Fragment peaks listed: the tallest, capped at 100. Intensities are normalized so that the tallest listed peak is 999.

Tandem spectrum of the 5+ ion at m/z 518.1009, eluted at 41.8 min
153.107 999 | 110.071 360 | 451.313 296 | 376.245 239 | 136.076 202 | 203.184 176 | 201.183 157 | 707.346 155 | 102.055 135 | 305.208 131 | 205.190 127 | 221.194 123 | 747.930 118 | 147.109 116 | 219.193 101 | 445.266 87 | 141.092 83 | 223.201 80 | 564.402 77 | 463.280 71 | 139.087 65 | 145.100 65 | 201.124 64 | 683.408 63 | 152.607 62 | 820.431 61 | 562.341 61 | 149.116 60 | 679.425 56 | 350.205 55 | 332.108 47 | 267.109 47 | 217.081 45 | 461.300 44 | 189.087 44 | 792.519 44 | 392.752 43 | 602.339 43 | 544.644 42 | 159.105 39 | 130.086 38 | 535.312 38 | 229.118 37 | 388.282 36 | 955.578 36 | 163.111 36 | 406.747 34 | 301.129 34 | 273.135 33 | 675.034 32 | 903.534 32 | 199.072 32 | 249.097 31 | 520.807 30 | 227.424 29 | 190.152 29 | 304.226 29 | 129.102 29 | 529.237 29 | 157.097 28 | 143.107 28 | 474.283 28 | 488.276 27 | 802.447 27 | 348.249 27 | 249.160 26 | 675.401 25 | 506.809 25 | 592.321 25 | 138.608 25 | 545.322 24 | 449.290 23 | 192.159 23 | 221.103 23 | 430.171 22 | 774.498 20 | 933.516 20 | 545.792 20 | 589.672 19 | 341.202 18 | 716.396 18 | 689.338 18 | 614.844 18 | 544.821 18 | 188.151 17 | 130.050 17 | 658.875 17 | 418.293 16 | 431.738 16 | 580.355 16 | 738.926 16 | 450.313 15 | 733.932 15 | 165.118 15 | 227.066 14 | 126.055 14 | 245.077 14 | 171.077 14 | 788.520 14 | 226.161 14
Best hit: [iTRAQ8plex]-ASEDLLK[iTRAQ8plex]EHYIDLK[iTRAQ8plex] (almost certain)
Modifications: an iTRAQ 8-plex tag on the N-terminus, an iTRAQ 8-plex tag on K7 and an iTRAQ 8-plex tag on K14; Molecular formula: C96[13C]21H192N27[15N]3O34; Precursor mass error: -5.9 ppm; Bond coverage: 13 of 13; Observed mass: 2585.468 Da; Order taken from the database: none
Assigned peaks: 102.055 [Imm-E]; 110.071 [Imm-H]; 136.076 [Imm-Y]; 226.161 [y1(2+)]; 305.208 [cleaved tag]; 332.108 [internal-SED]; 348.249 [a1]; 376.245 [b1]; 430.171 [internal-EHY]; 445.266 [b2-18]; 451.313 [y1]; 463.280 [b2]; 529.237 [internal-HYID]; 544.644 [b9(3+)]; 564.402 [y2]; 592.321 [b3]; 602.339 [y7-18(2+)]; 675.034 [b12(3+)]; 679.425 [y3]; 683.408 [b7(2+)]; 689.338 [b4-18]; 707.346 [b4]; 738.926 [b8-18(2+)]; 747.930 [b8(2+)]; 774.498 [y4-18]; 788.520 [internal-LLK[iTRAQ8plex]E]; 792.519 [y4]; 820.431 [b5]; 933.516 [b6]; 955.578 [y5]

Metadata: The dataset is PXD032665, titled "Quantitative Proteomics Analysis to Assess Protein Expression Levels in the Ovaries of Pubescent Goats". The sample material stems from Capra hircus. Sample details: strain: Anhui white goat; material: ovary; itraq mix: prepubertal and pubertal ovaries. The sample was digested using trypsin. These spectra were measured on Q Exactive HF.